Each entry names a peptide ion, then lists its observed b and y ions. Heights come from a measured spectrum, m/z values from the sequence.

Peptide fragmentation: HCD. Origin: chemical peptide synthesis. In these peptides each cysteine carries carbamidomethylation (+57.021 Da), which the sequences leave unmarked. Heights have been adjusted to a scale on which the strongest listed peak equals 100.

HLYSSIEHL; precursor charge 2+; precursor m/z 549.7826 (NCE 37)
132.102 (rel. int. 2) y1
251.150 (rel. int. 100) b2
269.161 (rel. int. 77) y2
398.203 (rel. int. 16) y3
414.214 (rel. int. 12) b3
484.235 (rel. int. 2) b8²⁺
501.246 (rel. int. 5) b4
511.287 (rel. int. 3) y4
588.278 (rel. int. 11) b5
598.320 (rel. int. 4) y5
685.352 (rel. int. 7) y6
701.362 (rel. int. 6) b6
830.404 (rel. int. 21) b7
848.415 (rel. int. 15) y7
961.499 (rel. int. 6) y8

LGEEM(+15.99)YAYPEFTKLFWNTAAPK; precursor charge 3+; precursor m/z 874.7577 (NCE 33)
147.113 (rel. int. 24) y1
171.113 (rel. int. 34) b2
244.166 (rel. int. 100) y2
300.155 (rel. int. 23) b3
315.203 (rel. int. 23) y3
429.198 (rel. int. 16) b4
576.233 (rel. int. 6) b5
601.330 (rel. int. 12) y6
787.410 (rel. int. 26) y7
810.334 (rel. int. 12) b7
825.438 (rel. int. 66) y14²⁺
906.970 (rel. int. 22) y15²⁺
934.478 (rel. int. 37) y8
942.488 (rel. int. 17) y16²⁺
1024.020 (rel. int. 17) y17²⁺
1047.562 (rel. int. 33) y9
1175.657 (rel. int. 10) y10
1423.773 (rel. int. 11) y12
1649.869 (rel. int. 18) y14

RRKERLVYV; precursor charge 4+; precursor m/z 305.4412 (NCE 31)
118.086 (rel. int. 18) y1
157.108 (rel. int. 7) b2²⁺
221.156 (rel. int. 5) b3²⁺
242.821 (rel. int. 100) b5³⁺
280.516 (rel. int. 46) b6³⁺
285.677 (rel. int. 4) b4²⁺
313.210 (rel. int. 30) b2
313.538 (rel. int. 25) b7³⁺
363.728 (rel. int. 33) b5²⁺
367.893 (rel. int. 3) b8³⁺
420.270 (rel. int. 20) b6²⁺
469.804 (rel. int. 24) b7²⁺
570.347 (rel. int. 5) b4